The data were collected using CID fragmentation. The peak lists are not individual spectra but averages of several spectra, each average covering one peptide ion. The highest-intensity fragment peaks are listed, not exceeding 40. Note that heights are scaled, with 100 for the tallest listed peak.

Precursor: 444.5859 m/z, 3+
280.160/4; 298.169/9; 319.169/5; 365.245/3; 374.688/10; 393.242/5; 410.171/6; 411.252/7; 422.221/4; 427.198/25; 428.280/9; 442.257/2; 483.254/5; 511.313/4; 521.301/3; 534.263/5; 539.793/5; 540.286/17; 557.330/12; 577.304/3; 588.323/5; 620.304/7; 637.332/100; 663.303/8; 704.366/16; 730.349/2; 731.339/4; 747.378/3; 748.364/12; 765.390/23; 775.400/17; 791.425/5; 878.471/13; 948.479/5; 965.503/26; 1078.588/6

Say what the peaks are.
280.160	int(PLS-H2O)
298.169	int(PLS)
319.169	y5++
374.688	y6-NH3++
410.171	y3-NH3+
411.252	int(PLSL)
427.198	y3+
442.257	int(LSLQ)
483.254	y8++
539.793	y9++
540.286	y4+
588.323	y10++
620.304	y5-NH3+
637.332	y5+
747.378	y6-H2O+
748.364	y6-NH3+
765.390	y6+
878.471	y7+
948.479	y8-NH3+
965.503	y8+
1078.588	y9+

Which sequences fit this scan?
GVPLSLQPIHDR
Confidence: firm

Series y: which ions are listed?
y3, y4, y5, y6, y7, y8, y9 and y10.